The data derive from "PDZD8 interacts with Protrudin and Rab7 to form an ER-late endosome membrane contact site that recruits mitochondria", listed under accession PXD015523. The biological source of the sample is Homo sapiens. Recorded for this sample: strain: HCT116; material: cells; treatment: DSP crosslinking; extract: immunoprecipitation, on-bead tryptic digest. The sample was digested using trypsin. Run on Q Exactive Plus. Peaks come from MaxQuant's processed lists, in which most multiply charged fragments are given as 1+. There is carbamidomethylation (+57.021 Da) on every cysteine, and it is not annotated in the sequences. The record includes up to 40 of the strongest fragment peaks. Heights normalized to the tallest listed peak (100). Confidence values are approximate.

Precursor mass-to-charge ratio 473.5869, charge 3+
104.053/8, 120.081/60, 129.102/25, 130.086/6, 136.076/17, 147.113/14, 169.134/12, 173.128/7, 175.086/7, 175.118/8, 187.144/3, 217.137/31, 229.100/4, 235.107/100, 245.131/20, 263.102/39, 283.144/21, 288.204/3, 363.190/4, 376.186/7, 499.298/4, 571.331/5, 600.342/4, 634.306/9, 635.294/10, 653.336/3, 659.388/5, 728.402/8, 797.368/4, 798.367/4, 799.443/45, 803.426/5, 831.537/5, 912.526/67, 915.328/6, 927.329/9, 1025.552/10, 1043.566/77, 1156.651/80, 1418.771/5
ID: DFLMLAQTHSKK, secure, 99%
Elemental formula: C63H103N17O18S
Error: +0.1 ppm
Matched intensity: 80%
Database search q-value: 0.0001
Peak annotations: 104.053: imm M, 120.081: imm F, 129.102: y1-H2O, 130.086: y1-NH3, 147.113: y1, 217.137: internal LM-CO, 235.107: a2, 245.131: internal LM, 263.102: b2, 376.186: b3, 499.298: y4, 600.342: y5, 728.402: y6, 799.443: y7, 912.526: y8, 1025.552: y9-H2O, 1043.566: y9, 1156.651: y10